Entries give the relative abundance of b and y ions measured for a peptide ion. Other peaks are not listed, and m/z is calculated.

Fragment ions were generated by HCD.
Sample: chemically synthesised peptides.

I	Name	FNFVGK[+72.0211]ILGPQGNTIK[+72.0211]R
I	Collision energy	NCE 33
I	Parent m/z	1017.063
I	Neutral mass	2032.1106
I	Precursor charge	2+
ProductMz | Intensity | annotation
175.119 | 10 | y1
262.119 | 47 | b2
375.235 | 7 | y2
409.187 | 26 | b3
488.319 | 3 | y3
493.275 | 1 | y8 2+
508.255 | 3 | b4
565.277 | 3 | b5
589.367 | 4 | y4
703.410 | 3 | y5
760.431 | 9 | y6
765.393 | 6 | b6
878.477 | 3 | b7
888.490 | 1 | y7
985.543 | 36 | y8
991.561 | 1 | b8
1042.564 | 100 | y9
1155.648 | 72 | y10
1268.732 | 35 | y11
1468.848 | 7 | y12
1525.870 | 35 | y13
1624.938 | 5 | y14
$$$$

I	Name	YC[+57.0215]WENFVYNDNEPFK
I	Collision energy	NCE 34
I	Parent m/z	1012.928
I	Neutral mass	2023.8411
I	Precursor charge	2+
ProductMz | Intensity | annotation
147.113 | 16 | y1
294.181 | 19 | y2
324.101 | 76 | b2
391.234 | 100 | y3
510.181 | 10 | b3
520.277 | 7 | y4
634.320 | 24 | y5
639.223 | 9 | b4
749.346 | 10 | y6
753.266 | 4 | b5
863.389 | 23 | y7
900.334 | 8 | b6
1026.453 | 62 | y8
1125.521 | 32 | y9
1162.466 | 7 | b8
1272.589 | 17 | y10
1386.632 | 16 | y11
1515.675 | 10 | y12
1701.754 | 4 | y13
$$$$

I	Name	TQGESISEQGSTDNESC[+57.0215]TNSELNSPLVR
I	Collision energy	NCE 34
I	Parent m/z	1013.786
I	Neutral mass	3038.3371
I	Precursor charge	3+
ProductMz | Intensity | annotation
175.119 | 69 | y1
230.114 | 39 | b2
274.187 | 21 | y2
287.135 | 21 | b3
416.178 | 12 | b4
484.324 | 100 | y4
503.210 | 17 | b5
571.356 | 70 | y5
616.294 | 13 | b6
685.399 | 73 | y6
703.326 | 8 | b7
798.483 | 77 | y7
832.368 | 11 | b8
927.526 | 37 | y8
1128.601 | 44 | y10
1229.648 | 42 | y11
1389.679 | 16 | y12
1476.711 | 27 | y13
$$$$

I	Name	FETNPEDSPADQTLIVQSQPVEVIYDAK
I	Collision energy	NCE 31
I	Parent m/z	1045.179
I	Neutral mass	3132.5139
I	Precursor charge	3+
ProductMz | Intensity | annotation
147.113 | 1 | y1
218.150 | 4 | y2
277.118 | 2 | b2
305.166 | 1 | y5 2+
333.177 | 4 | y3
378.166 | 1 | b3
492.209 | 6 | b4
496.240 | 3 | y4
517.282 | 6 | y9 2+
581.311 | 1 | y10 2+
609.324 | 2 | y5
708.393 | 1 | y6
718.304 | 4 | b6
833.331 | 3 | b7
837.435 | 100 | y7
920.363 | 5 | b8
936.504 | 1 | y8
1033.556 | 19 | y9
1088.453 | 1 | b10
1161.615 | 1 | y10
1203.480 | 2 | b11
1248.647 | 6 | y11
1321.663 | 1 | y24 2+
1376.706 | 3 | y12
1378.685 | 1 | y25 2+
1475.774 | 2 | y13
1545.670 | 1 | b14
1588.858 | 1 | y14
1658.754 | 1 | b15
1757.823 | 2 | b16
$$$$

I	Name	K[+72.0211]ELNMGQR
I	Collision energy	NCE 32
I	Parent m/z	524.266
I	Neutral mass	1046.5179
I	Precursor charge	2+
ProductMz | Intensity | annotation
175.119 | 24 | y1
303.145 | 4 | y5 2+
303.178 | 9 | y2
330.166 | 41 | b2
360.199 | 24 | y3
443.250 | 11 | b3
491.239 | 15 | y4
557.293 | 2 | b4
605.282 | 42 | y5
688.333 | 4 | b5
718.366 | 100 | y6
745.355 | 1 | b6
847.409 | 48 | y7
873.413 | 1 | b7
$$$$

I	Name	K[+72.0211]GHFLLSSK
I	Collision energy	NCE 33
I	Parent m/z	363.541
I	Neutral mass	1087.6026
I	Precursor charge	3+
ProductMz | Intensity | annotation
147.113 | 100 | y1
161.092 | 4 | y3 2+
198.106 | 5 | b3 2+
234.145 | 86 | y2
258.145 | 14 | b2
321.177 | 62 | y3
395.204 | 98 | b3
434.261 | 29 | y4
542.272 | 23 | b4
547.345 | 8 | y5
655.356 | 20 | b5
$$$$

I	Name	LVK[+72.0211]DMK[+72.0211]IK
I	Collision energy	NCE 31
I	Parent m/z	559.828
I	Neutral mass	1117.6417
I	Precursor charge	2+
ProductMz | Intensity | annotation
147.113 | 25 | y1
213.160 | 23 | b2
260.197 | 8 | y2
413.276 | 9 | b3
430.233 | 1 | b6 2+
453.752 | 28 | y6 2+
460.313 | 12 | y3
503.286 | 18 | y7 2+
528.303 | 1 | b4
591.353 | 24 | y4
659.343 | 3 | b5
706.380 | 44 | y5
906.496 | 100 | y6
1005.565 | 15 | y7
$$$$

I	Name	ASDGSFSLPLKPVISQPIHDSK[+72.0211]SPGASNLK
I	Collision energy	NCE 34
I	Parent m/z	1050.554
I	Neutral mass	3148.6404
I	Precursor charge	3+
ProductMz | Intensity | annotation
147.113 | 32 | y1
159.076 | 12 | b2
260.197 | 19 | y2
374.240 | 16 | y3
418.157 | 14 | b5
461.272 | 22 | y4
565.225 | 12 | b6
650.351 | 21 | b13 2+
652.257 | 12 | b7
656.828 | 36 | y12 2+
686.383 | 100 | y7
761.897 | 27 | y14 2+
765.341 | 17 | b8
773.415 | 50 | y8
973.531 | 15 | y9
975.518 | 9 | y18 2+
988.036 | 8 | b19 2+
1024.045 | 64 | y19 2+
1045.549 | 10 | b20 2+
1060.563 | 44 | y10
1088.092 | 17 | y20 2+
1175.590 | 51 | y11
1193.160 | 52 | y22 2+
1312.649 | 44 | y12
1522.786 | 58 | y14
1737.877 | 17 | y16
$$$$

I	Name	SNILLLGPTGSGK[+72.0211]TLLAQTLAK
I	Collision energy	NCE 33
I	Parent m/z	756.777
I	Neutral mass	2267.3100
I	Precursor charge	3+
ProductMz | Intensity | annotation
147.113 | 16 | y1
202.082 | 87 | b2
218.150 | 27 | y2
315.166 | 100 | b3
331.234 | 15 | y3
372.734 | 1 | y7 2+
428.250 | 59 | b4
432.282 | 26 | y4
541.334 | 45 | b5
560.340 | 26 | y5
631.377 | 79 | y6
654.419 | 15 | b6
711.440 | 7 | b7
744.461 | 75 | y7
779.446 | 32 | y15 2+
807.957 | 35 | y16 2+
857.545 | 40 | y8
864.499 | 7 | y17 2+
958.593 | 66 | y9
1053.594 | 2 | b11
1158.709 | 11 | y10
1215.731 | 25 | y11
1302.763 | 12 | y12
1310.731 | 1 | b13
1359.784 | 21 | y13
1411.779 | 2 | b14
1460.832 | 10 | y14
1557.885 | 3 | y15
1614.906 | 5 | y16
$$$$

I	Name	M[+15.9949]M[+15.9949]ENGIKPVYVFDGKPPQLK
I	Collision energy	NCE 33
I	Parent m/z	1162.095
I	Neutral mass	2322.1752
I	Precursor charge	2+
ProductMz | Intensity | annotation
295.078 | 4 | b2
388.255 | 3 | y3
485.308 | 16 | y4
582.361 | 100 | y5
595.185 | 7 | b5
708.269 | 4 | b6
721.346 | 5 | b12 2+
767.477 | 16 | y7
882.504 | 5 | y8
1029.573 | 7 | y9
1487.826 | 21 | y13
1615.921 | 7 | y14
$$$$

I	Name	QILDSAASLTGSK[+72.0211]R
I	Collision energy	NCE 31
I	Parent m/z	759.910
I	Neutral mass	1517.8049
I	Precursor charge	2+
ProductMz | Intensity | annotation
175.119 | 62 | y1
242.150 | 69 | b2
355.234 | 7 | b3
375.235 | 10 | y2
462.267 | 11 | y3
470.261 | 18 | b4
481.767 | 3 | y9 2+
519.289 | 48 | y4
557.293 | 10 | b5
620.336 | 97 | y5
639.338 | 6 | y12 2+
699.367 | 5 | b7
733.420 | 16 | y6
820.452 | 71 | y7
891.489 | 80 | y8
899.483 | 3 | b9
962.527 | 51 | y9
1049.559 | 50 | y10
1057.552 | 1 | b11
1164.585 | 52 | y11
1277.670 | 100 | y12
1344.701 | 1 | b13
1390.754 | 4 | y13
$$$$

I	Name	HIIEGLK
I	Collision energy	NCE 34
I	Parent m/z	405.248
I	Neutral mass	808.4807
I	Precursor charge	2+
ProductMz | Intensity | annotation
147.113 | 89 | y1
247.142 | 2 | b4 2+
251.150 | 100 | b2
260.197 | 15 | y2
275.653 | 1 | b5 2+
317.218 | 54 | y3
364.234 | 27 | b3
446.261 | 31 | y4
493.277 | 13 | b4
550.298 | 49 | b5
559.345 | 55 | y5
663.382 | 5 | b6
672.429 | 37 | y6
$$$$